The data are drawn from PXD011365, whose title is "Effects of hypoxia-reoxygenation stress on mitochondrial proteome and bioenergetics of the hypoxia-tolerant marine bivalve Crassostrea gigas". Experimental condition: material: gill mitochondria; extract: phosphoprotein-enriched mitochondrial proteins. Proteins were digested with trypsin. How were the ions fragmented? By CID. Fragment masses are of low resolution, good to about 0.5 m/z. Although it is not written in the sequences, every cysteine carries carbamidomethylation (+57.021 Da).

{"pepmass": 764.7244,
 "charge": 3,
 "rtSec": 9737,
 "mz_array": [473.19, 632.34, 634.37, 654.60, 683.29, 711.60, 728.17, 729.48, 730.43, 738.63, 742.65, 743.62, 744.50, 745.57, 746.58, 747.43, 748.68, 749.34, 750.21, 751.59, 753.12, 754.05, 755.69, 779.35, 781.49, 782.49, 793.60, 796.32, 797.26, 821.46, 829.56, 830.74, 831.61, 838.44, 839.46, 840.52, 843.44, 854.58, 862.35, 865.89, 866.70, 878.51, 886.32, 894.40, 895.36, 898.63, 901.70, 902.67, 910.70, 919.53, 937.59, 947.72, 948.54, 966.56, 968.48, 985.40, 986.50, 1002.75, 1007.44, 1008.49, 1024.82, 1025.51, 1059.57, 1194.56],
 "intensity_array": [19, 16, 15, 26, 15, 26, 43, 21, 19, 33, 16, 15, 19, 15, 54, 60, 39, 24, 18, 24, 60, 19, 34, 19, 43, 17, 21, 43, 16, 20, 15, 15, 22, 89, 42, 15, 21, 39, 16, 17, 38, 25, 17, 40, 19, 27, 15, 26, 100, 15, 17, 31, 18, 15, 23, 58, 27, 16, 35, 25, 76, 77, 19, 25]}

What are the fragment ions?
634.37 [y(5)]; 781.49 [y(6) +F]; 838.44 [y(7) +G]; 985.40 [y(8) +F]; 749.34 [y(13)^2+]; 862.35 [y(15)^2+ +II]; 910.70 [y(16)^2+ +P]; 473.19 [b(4)]; 683.29 [b(6) +PI]; 796.32 [b(7) +I]; 966.56 [b(9) +GL]; 1194.56 [b(11) +LD]; 654.60 [b(12)^2+ +I]; 728.17 [b(13)^2+ +F]; 894.40 [b(16)^2+ +GFE]; 1024.82 [b(18)^2+ +NF]; 968.48 [y(8)-NH3]; 779.35 [b(7)-NH3]; 747.43 [b(14)-H2O^2+]; 782.49 [y(6) M+1]; 797.26 [b(7) M+1]; 839.46 [y(7) M+1]; 986.50 [y(8) M+1]

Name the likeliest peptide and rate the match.
DDNQPIIGLLDIFGFENFPK (0.99)

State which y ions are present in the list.
y5, y6, y7, y8, y13, y15 and y16.

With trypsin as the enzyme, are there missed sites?
None were missed.

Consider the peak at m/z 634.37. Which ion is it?
m/z 634.37: y(5), the last 5 residues (ENFPK), charge 1+.